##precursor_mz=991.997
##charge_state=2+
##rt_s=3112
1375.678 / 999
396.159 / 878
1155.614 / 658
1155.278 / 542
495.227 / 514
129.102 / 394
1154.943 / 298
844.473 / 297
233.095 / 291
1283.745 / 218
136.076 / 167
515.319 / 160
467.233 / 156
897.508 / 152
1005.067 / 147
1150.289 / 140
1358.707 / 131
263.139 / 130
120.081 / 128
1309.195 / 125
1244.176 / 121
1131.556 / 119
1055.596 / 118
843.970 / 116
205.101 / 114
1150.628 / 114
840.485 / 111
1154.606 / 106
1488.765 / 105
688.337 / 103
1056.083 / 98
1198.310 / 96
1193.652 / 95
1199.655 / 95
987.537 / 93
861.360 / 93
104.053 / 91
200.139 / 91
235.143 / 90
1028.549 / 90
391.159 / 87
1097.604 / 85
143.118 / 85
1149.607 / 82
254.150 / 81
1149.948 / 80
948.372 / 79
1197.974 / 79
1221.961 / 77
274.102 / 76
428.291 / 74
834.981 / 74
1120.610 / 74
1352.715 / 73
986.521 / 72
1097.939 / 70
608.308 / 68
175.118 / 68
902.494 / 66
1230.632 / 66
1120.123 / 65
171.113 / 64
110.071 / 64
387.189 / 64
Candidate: TMYVIPFCMGPLDSPLAK (99%)
Modifications: none | Monoisotopic mass: 1981.9715 Da | Explained intensity: 49% | Bond coverage: 10 of 17 | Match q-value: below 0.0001 | Measured neutral mass: 1981.979 Da | Residues the ladder does not order: T1-M2, P6-F7, P11-D13, P15-K18
Fragment annotation: 428.291 y_4, 515.319 y_5, 840.485 y_8, 897.508 y_9, 1028.549 y_10, 1131.556 y_11, 1375.678 y_13, 688.337 y_13^2+, 1488.765 y_14, 233.095 b_2, 396.159 b_3, 495.227 b_4, 608.308 b_5, 129.102 y_1-H2O, 200.139 y_2-H2O, 205.101 a_2, 467.233 a_4, 235.143 internal-YV-CO, 263.139 internal-YV, 104.053 imm M, 120.081 imm F, 136.076 imm Y

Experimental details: The sample was obtained from Akkermansia muciniphila ATCC BAA-835. Cell pellets lysed by sonication in Tris buffer, proteins reduced, alkylated and trypsin digested; peptides analysed by nanoLC-MS/MS on an nLC1000 with an Orbitrap Exploris 480. Sample conditions: strain: MucT (ATCC BAA-835); material: cells; medium: basal medium; treatment: vehicle control; time: 12 h. Protease used: trypsin. The instrument in this experiment was Orbitrap Exploris 480; ions were fragmented by HCD.